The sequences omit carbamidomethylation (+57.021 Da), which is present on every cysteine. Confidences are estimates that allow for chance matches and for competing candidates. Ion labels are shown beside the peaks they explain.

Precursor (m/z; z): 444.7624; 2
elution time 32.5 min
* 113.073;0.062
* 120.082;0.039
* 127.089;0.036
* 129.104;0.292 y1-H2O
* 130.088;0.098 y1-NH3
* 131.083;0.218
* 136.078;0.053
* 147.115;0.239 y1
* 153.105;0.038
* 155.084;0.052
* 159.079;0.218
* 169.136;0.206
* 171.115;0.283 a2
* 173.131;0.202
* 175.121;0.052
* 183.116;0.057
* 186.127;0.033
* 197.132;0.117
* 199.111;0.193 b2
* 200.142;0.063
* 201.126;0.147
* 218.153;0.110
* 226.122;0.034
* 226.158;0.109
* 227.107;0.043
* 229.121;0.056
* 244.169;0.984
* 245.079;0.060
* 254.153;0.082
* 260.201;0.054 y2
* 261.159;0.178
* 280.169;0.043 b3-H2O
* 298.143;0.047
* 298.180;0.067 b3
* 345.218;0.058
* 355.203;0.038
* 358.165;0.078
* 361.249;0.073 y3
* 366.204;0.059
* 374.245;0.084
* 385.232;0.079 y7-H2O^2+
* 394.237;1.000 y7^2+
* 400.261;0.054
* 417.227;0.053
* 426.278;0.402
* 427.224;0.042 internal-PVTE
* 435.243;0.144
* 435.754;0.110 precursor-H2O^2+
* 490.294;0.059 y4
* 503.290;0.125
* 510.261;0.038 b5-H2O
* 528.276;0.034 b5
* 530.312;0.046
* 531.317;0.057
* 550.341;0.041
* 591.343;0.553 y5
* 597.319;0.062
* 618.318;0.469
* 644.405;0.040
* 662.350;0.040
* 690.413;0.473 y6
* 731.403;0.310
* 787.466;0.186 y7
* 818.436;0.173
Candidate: TPVTETLK
Probability correct: 99%
Not ruled out: nothing close
Modified residues: none
Chemical formula: C39H69N9O14
Measured neutral mass: 887.510 Da

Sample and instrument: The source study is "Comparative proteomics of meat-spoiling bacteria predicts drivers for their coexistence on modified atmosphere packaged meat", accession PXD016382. Sample conditions: material: bacterial cells; medium: meat simulation medium; time: exponential growth phase. The protein sample was treated with trypsin for digestion. The measurements used Q Exactive HF-X as the mass spectrometer and HCD for fragmentation.